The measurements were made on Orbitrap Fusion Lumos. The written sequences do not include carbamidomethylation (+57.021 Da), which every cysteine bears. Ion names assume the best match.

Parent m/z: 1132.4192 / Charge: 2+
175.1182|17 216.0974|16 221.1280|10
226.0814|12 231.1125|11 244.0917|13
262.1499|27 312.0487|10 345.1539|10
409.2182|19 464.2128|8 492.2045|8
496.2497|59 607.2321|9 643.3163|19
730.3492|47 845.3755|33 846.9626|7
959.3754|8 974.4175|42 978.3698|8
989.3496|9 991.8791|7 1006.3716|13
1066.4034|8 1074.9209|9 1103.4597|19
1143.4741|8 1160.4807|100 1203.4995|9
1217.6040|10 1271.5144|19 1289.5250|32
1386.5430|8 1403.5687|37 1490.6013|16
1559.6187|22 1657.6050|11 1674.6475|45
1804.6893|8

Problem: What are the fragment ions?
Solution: {"y1": 175.1182, "y2": 262.1499, "y3": 409.2182, "y4": 496.2497, "y5": 643.3163, "y6": 730.3492, "y7": 845.3755, "y8": 974.4175, "y9": 1103.4597, "y10": 1160.4807, "y11": 1289.5250, "y12": 1403.5687, "y13": 1490.6013, "y14": 1657.6050, "b4": 492.2045, "b5": 607.2321, "y11-H2O": 1271.5144, "y12-NH3": 1386.5430, "y14-H3PO4": 1559.6187, "y15-H3PO4": 1674.6475, "y17-H3PO4++": 959.3754, "b2-H2O": 231.1125, "b3-H2O": 345.1539, "b9-H3PO4": 1006.3716, "a2": 221.1280, "a4": 464.2128, "internal TN": 216.0974, "internal NE-H2O": 226.0814, "internal NE": 244.0917}

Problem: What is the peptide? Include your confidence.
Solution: FTNEDS[Phospho]SNEGEEDSFSFSR
Estimated probability: 90%
Could also be: FTNEDSS[Phospho]NEGEEDSFSFSR (prob. 10%)
Positional isomers that this scan does not fully resolve.

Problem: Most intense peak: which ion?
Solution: The peak at m/z 1160.4807 is the ion y10, which here means the last 10 residues (GEEDSFSFSR), charge 1+.

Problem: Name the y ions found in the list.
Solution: y1, y2, y3, y4, y5, y6, y7, y8, y9, y10, y11, y12, y13 and y14.

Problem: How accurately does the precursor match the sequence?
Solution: The expected m/z is 1132.4186, making the error +0.5 ppm.